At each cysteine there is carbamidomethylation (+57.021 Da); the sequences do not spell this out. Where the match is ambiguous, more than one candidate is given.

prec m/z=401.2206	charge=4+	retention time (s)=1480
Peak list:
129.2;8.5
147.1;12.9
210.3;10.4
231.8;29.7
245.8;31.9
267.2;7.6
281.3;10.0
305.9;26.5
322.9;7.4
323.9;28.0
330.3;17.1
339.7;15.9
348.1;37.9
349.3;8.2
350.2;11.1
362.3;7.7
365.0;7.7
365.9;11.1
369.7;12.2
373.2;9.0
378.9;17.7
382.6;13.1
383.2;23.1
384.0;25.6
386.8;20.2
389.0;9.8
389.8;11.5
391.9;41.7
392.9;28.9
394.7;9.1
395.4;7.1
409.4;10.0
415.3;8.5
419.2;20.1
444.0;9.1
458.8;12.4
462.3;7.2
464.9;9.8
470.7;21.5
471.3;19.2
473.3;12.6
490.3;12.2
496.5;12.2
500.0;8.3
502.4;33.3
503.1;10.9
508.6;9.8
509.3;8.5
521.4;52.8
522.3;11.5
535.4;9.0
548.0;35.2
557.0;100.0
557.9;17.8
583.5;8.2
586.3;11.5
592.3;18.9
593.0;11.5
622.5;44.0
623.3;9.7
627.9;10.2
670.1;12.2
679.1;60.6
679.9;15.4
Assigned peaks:
147.1: y1+
210.3: b4++
245.8: b5++
281.3: b6++
322.9: b7-H2O++
348.1: b3+
362.3: y6++
395.4: y11+++
419.2: b4+
470.7: y8++
473.3: y4+
490.3: b5+
502.4: y14+++
521.4: y9++
557.0: y10++
586.3: y5+
592.3: y11++
622.5: b12++
627.9: y12++
679.1: b13++
Best candidate: PLHAAATCGHINLVK
Estimated probability: 0.99
Chemical formula: C70H116N22O19S
Precursor mass error: +1.6 ppm
Explained intensity: 45%
Backbone bonds with an ion: 12 of 14
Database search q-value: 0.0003
Measured neutral mass: 1600.853 Da

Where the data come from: Synthetic tryptic peptide pools, 1 h LC gradient, Orbitrap Fusion Lumos, DDA with HCD, ion trap CID, ETD fragmentation methods. Conditions of this sample: run type: standard; material: synthetic tryptic peptide pool. Fragmentation method: CID. Low-resolution MS/MS; allow 0.5 m/z on fragment masses. The sample consists of synthetic peptides.